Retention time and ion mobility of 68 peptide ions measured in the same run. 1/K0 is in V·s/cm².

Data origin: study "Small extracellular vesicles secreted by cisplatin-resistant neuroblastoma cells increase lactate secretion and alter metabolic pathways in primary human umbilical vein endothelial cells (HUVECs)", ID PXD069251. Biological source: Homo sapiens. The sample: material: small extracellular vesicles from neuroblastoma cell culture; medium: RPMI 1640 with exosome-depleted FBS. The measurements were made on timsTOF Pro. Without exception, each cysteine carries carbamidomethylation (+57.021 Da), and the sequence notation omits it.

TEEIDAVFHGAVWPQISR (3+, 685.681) RT 43.8 min; 1/K0 = 0.879
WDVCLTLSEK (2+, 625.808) RT 37.6 min; 1/K0 = 0.919
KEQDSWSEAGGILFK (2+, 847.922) RT 35.4 min; 1/K0 = 1.069
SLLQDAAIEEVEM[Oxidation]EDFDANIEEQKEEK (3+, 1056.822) RT 44.6 min; 1/K0 = 1.037
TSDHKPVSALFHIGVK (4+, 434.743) RT 24.5 min; 1/K0 = 0.752
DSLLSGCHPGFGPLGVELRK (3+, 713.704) RT 37.8 min; 1/K0 = 0.920
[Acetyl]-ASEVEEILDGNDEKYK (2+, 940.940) RT 32.7 min; 1/K0 = 1.198
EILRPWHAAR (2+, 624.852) RT 16.3 min; 1/K0 = 0.935
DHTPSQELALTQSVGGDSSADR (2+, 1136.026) RT 26.0 min; 1/K0 = 1.185
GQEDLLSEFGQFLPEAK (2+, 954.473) RT 56.1 min; 1/K0 = 1.129
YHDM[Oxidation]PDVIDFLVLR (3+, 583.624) RT 48.7 min; 1/K0 = 0.866
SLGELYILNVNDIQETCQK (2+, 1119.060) RT 46.6 min; 1/K0 = 1.226
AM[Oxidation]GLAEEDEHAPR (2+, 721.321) RT 11.8 min; 1/K0 = 1.032
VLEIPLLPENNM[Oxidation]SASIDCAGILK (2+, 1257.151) RT 52.0 min; 1/K0 = 1.307
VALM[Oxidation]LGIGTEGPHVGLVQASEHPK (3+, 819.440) RT 34.6 min; 1/K0 = 1.072
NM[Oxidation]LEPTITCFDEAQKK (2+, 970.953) RT 27.1 min; 1/K0 = 1.217
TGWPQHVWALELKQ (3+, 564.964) RT 38.5 min; 1/K0 = 0.778
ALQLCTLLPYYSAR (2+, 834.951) RT 48.0 min; 1/K0 = 1.080
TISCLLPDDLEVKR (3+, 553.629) RT 34.8 min; 1/K0 = 0.814
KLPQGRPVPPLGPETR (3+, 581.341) RT 19.0 min; 1/K0 = 0.879
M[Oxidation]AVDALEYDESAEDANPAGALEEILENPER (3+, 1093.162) RT 56.3 min; 1/K0 = 1.072
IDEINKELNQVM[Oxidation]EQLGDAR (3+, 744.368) RT 39.8 min; 1/K0 = 0.890
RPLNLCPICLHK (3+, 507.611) RT 24.0 min; 1/K0 = 0.797
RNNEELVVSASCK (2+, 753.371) RT 13.9 min; 1/K0 = 0.995
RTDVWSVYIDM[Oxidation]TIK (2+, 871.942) RT 39.9 min; 1/K0 = 1.101
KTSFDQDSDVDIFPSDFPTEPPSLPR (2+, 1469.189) RT 46.5 min; 1/K0 = 1.375
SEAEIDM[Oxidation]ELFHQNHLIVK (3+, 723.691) RT 32.5 min; 1/K0 = 0.950
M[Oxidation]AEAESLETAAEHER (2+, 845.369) RT 18.3 min; 1/K0 = 1.102
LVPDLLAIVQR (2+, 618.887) RT 50.1 min; 1/K0 = 0.936
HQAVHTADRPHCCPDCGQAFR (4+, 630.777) RT 10.1 min; 1/K0 = 0.863
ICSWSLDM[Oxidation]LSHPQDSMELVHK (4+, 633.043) RT 37.8 min; 1/K0 = 0.867
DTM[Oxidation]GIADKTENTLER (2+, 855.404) RT 19.5 min; 1/K0 = 1.075
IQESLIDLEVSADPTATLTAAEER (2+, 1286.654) RT 49.2 min; 1/K0 = 1.337
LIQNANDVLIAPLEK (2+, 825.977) RT 40.1 min; 1/K0 = 1.084
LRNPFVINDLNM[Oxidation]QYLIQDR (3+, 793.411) RT 42.5 min; 1/K0 = 0.915
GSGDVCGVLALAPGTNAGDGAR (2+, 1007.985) RT 35.5 min; 1/K0 = 1.144
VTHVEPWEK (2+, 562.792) RT 14.7 min; 1/K0 = 0.879
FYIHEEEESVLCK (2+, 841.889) RT 27.4 min; 1/K0 = 1.096
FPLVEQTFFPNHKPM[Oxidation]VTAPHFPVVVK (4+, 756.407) RT 42.0 min; 1/K0 = 1.014
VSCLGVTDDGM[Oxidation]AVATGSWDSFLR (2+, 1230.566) RT 47.5 min; 1/K0 = 1.271
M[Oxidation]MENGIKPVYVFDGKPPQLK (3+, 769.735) RT 32.3 min; 1/K0 = 1.034
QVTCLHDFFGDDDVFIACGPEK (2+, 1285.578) RT 45.2 min; 1/K0 = 1.308
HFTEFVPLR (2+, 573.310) RT 28.6 min; 1/K0 = 0.900
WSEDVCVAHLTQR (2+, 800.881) RT 26.6 min; 1/K0 = 1.094
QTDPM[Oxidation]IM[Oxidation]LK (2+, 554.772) RT 19.3 min; 1/K0 = 0.887
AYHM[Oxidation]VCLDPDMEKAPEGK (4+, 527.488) RT 20.7 min; 1/K0 = 0.823
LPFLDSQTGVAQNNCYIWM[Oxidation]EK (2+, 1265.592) RT 45.2 min; 1/K0 = 1.289
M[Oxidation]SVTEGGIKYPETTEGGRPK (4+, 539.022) RT 16.3 min; 1/K0 = 0.856
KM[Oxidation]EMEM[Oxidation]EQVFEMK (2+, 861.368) RT 23.4 min; 1/K0 = 1.060
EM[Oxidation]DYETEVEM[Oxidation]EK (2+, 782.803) RT 19.0 min; 1/K0 = 1.018
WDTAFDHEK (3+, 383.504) RT 17.8 min; 1/K0 = 0.717
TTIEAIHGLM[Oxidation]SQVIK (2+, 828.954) RT 30.6 min; 1/K0 = 1.127
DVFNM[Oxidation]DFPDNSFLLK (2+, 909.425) RT 50.0 min; 1/K0 = 1.106
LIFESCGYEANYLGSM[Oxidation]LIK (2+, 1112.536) RT 47.3 min; 1/K0 = 1.219
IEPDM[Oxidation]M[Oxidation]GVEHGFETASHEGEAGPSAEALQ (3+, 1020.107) RT 30.1 min; 1/K0 = 1.027
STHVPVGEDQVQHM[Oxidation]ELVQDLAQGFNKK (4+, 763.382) RT 31.9 min; 1/K0 = 1.014
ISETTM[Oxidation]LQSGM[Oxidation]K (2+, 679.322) RT 13.3 min; 1/K0 = 0.948
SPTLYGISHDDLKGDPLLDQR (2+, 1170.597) RT 35.3 min; 1/K0 = 1.287
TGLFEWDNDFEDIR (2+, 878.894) RT 50.1 min; 1/K0 = 1.093
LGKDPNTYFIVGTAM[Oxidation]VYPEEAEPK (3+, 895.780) RT 38.4 min; 1/K0 = 1.016
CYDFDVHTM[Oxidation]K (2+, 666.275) RT 17.5 min; 1/K0 = 0.979
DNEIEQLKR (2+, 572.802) RT 14.8 min; 1/K0 = 0.884
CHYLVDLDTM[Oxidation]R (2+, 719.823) RT 25.0 min; 1/K0 = 1.000
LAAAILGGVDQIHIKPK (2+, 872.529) RT 32.8 min; 1/K0 = 1.230
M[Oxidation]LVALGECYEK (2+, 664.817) RT 26.7 min; 1/K0 = 0.965
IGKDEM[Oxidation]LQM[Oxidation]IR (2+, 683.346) RT 14.9 min; 1/K0 = 0.970
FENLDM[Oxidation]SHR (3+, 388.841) RT 11.5 min; 1/K0 = 0.713
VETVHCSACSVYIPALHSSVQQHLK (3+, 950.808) RT 27.3 min; 1/K0 = 1.159